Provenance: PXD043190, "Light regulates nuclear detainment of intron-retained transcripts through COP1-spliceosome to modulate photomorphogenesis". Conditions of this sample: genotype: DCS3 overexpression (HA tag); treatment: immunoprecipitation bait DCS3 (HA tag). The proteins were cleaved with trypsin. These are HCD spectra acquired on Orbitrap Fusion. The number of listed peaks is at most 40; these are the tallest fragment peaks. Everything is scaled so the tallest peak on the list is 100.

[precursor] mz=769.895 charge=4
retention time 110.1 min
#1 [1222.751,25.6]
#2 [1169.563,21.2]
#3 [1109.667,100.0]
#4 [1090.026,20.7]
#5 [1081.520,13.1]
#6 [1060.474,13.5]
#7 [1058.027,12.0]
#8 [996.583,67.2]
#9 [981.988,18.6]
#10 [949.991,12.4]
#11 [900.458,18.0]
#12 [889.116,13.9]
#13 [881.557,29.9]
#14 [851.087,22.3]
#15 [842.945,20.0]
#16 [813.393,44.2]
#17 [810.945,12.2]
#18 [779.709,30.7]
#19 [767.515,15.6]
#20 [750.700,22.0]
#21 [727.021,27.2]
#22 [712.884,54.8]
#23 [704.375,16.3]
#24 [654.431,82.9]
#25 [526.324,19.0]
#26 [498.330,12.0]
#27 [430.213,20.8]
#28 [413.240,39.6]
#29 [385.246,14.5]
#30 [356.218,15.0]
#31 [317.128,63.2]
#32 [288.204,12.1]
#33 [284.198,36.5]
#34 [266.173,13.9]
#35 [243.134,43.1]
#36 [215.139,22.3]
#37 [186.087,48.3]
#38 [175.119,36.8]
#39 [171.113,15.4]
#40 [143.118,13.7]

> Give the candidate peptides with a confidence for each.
{"GLLEILTSASEYDM(ox)IPIRPGEEDTVRR": "very strong"}

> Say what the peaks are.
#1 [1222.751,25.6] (none)
#2 [1169.563,21.2] (none)
#3 [1109.667,100.0] (none)
#4 [1090.026,20.7] (y18²⁺)
#5 [1081.520,13.1] (y18-NH3²⁺)
#6 [1060.474,13.5] (none)
#7 [1058.027,12.0] (y18-CH4SO²⁺)
#8 [996.583,67.2] (none)
#9 [981.988,18.6] (y16²⁺)
#10 [949.991,12.4] (y16-CH4SO²⁺)
#11 [900.458,18.0] (y15²⁺)
#12 [889.116,13.9] (none)
#13 [881.557,29.9] (none)
#14 [851.087,22.3] (y22³⁺)
#15 [842.945,20.0] (y14²⁺)
#16 [813.393,44.2] (y21³⁺)
#17 [810.945,12.2] (y14-CH4SO²⁺)
#18 [779.709,30.7] (y20³⁺)
#19 [767.515,15.6] (none)
#20 [750.700,22.0] (y19³⁺)
#21 [727.021,27.2] (y18³⁺)
#22 [712.884,54.8] (y12²⁺)
#23 [704.375,16.3] (y12-NH3²⁺)
#24 [654.431,82.9] (none)
#25 [526.324,19.0] (b5)
#26 [498.330,12.0] (a5)
#27 [430.213,20.8] (none)
#28 [413.240,39.6] (b4)
#29 [385.246,14.5] (a4)
#30 [356.218,15.0] (internal-LLE)
#31 [317.128,63.2] (none)
#32 [288.204,12.1] (none)
#33 [284.198,36.5] (b3)
#34 [266.173,13.9] (y4²⁺)
#35 [243.134,43.1] (internal-LE)
#36 [215.139,22.3] (internal-LT)
#37 [186.087,48.3] (none)
#38 [175.119,36.8] (y1)
#39 [171.113,15.4] (b2)
#40 [143.118,13.7] (a2)